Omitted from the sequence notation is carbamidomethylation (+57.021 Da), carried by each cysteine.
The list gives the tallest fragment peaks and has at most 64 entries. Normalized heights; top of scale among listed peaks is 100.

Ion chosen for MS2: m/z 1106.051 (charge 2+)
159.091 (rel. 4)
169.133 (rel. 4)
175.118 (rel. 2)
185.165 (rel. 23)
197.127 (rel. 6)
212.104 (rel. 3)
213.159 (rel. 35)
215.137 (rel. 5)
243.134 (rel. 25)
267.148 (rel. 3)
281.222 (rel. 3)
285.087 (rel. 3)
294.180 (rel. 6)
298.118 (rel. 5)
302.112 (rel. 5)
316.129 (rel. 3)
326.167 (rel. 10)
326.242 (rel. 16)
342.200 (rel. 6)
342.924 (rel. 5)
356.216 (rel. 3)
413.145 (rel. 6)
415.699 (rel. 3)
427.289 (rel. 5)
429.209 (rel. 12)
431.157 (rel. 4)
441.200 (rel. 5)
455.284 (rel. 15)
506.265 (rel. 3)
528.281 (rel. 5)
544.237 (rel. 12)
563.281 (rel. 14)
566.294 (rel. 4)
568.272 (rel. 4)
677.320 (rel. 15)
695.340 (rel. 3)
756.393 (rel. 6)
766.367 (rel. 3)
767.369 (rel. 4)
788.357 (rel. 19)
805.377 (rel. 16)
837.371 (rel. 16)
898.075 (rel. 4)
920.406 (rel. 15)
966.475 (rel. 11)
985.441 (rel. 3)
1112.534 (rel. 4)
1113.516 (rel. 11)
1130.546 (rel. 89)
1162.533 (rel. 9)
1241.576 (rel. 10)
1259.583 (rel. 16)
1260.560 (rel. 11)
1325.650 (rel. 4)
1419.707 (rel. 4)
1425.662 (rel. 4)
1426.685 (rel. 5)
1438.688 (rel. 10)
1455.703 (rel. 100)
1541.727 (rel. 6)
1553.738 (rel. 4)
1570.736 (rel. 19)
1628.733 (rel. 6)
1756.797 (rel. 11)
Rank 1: LVIEWDPVEPIDQNGPDFK
Conf.: near certain
Runners-up: n/a
Calculated monoisotopic mass: 2210.0895 Da | Explained intensity: 81% | Backbone bonds with an ion: 13 of 18 | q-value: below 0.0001 | Stretches of unproven order: L1-V2, P7-V8, P10-I11, P16-D17, F18-K19
Matched peaks:
1455.703 y_13
1130.546 y_10
213.159 b_2
243.134 int IE
185.165 a_2
788.357 y_7-17
1570.736 y_14
1259.583 y_11
805.377 y_7
326.242 b_3
920.406 y_8
455.284 b_4
677.320 y_6
563.281 y_5
544.237 int IEWD
429.209 int IEW
1756.797 y_15
1113.516 y_10-17
1438.688 y_13-17
326.167 int PVE
1241.576 y_11-18
294.180 y_2
342.200 int VIE
197.127 int PV
413.145 int EWD-18
756.393 b_6
298.118 int EW-18
427.289 a_4
528.281 int VIEW
215.137 int IE-28
302.112 int WD
568.272 int PIDQN
1112.534 y_10-18
431.157 int EWD
169.133 int PV-28
159.091 imm. W
506.265 y_4
316.129 int EW

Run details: The sample material stems from Mytilus edulis. Experimental condition: material: digestive gland mitochondria; extract: phosphoprotein enrichment; treatment: hypoxia-reoxygenation (10 min anoxia, 15 min reoxygenation). The sample was digested using trypsin. Measured on Q Exactive.